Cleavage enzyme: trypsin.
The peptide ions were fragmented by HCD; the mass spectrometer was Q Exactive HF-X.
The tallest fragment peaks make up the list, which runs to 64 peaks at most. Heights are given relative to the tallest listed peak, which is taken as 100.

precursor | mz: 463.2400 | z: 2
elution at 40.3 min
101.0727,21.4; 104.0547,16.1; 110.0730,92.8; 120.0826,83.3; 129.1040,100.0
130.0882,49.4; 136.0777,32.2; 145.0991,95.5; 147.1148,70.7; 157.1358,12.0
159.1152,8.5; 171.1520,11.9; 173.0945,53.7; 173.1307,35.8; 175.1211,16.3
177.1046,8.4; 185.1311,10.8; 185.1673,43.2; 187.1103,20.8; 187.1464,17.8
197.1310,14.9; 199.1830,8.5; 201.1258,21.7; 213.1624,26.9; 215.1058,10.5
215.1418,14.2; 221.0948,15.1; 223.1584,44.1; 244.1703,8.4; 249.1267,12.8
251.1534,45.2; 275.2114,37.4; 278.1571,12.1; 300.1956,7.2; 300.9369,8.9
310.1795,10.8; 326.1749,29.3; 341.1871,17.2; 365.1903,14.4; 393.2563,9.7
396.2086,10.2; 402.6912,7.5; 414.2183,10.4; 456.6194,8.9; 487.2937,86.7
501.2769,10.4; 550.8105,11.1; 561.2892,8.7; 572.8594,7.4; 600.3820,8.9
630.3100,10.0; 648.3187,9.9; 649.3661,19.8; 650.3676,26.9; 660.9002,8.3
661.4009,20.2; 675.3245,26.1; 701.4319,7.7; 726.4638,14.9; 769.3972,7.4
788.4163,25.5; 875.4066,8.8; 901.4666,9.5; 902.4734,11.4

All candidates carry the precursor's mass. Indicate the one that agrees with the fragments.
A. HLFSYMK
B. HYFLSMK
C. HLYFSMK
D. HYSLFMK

C (HLYFSMK). Totals of matched b and y ions: 6 for A, 6 for B, 9 for C and 4 for D.

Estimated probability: 99%
Assignments:
147.11,y1
278.16,y2
365.19,y3
675.32,y5
788.42,y6
251.15,b2
414.22,b3
561.29,b4
648.32,b5
129.10,y1-H2O
130.09,y1-NH3
396.21,b3-H2O
630.31,b5-H2O
223.16,a2
104.05,imm M
110.07,imm H
120.08,imm F
136.08,imm Y